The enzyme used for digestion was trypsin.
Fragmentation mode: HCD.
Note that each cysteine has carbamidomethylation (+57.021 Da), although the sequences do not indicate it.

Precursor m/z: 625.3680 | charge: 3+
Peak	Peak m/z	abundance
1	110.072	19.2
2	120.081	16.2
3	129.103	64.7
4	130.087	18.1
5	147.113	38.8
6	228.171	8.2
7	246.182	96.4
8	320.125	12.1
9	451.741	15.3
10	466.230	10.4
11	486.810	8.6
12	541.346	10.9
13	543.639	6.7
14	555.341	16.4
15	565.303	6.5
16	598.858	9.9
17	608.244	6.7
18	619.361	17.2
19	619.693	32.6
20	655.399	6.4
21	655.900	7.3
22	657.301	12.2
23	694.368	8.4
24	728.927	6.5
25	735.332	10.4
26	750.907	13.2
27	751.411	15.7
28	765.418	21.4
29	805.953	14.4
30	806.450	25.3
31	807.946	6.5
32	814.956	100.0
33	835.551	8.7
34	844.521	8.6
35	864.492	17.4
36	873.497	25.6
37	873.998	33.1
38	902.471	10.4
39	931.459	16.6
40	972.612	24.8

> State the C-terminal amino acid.
Lysine [K].

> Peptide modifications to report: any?
Negative.

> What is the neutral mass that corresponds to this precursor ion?
1873.082 Da, obtained as 3 × (m/z − 1.00728).

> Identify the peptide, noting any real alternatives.
KLGLRPGIHHSLFGDVK (99%)

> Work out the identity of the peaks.
814.96: b_15^2
246.18: y_2
129.10: y_1-18
147.11: y_1
874.00: y_16^2+i
619.69: precursor-17^3
873.50: y_16^2
806.45: b_15-17^2
972.61: b_9
765.42: y_7
110.07: immonium H
130.09: y_1-17
864.49: b_16^2
619.36: precursor-18^3
555.34: b_10^2
120.08: immonium F
451.74: y_8^2
805.95: b_15-18^2
320.13: FGD internal
902.47: y_8
598.86: b_11^2
835.55: b_8
486.81: b_9^2
228.17: y_2-18
655.90: b_12^2+i
565.30: y_5
728.93: b_13^2
807.95: y_15-18^2
655.40: b_12^2

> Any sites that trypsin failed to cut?
1 missed, following K1.

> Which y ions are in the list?
y1, y2, y5, y7, y8 and y16.

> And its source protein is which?
Melanoma-associated antigen D2 (MAGED2, Q9UNF1), residues 397 to 413.